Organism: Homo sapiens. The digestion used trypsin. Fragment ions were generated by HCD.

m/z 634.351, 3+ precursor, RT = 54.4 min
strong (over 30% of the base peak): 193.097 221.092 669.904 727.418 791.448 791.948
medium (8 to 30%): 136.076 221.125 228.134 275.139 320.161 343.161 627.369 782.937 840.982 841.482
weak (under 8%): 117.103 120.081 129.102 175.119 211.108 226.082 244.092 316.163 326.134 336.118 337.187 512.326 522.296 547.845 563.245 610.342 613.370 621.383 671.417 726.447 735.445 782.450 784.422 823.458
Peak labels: 175.119 -> y1, 627.369 -> y6, 512.326 -> y10²⁺, 547.845 -> y11²⁺, 621.383 -> y12²⁺, 669.904 -> y13²⁺, 727.418 -> y14²⁺, 791.448 -> y15²⁺, 840.982 -> y16²⁺, 221.092 -> b2, 320.161 -> b3, 563.245 -> b5, 610.342 -> y6-NH3, 782.937 -> y15-NH3²⁺, 193.097 -> a2, 228.134 -> internal VQ, 244.092 -> internal QD, 316.163 -> internal PFA, 343.161 -> internal VQD, 613.370 -> internal PFAALL, 120.081 -> immonium F, 136.076 -> immonium Y, 791.948 -> y15²⁺ iso1, 841.482 -> y16²⁺ iso1
Top hit: GYVQDPFAALLVPGAARR
Probability: 99%
PTMs: none
Formula: C87H137N25O23
Share of listed intensity explained: 89%
Backbone bonds with an ion: 9 of 17
Protein: tRNA wybutosine-synthesizing protein 4 (LCMT2, O60294)
Location: 31-48
Protein's organism: Homo sapiens
Precursor neutral mass: 1900.031 Da
Stretches of unproven order: G1-Y2, A9-V12, P13-R17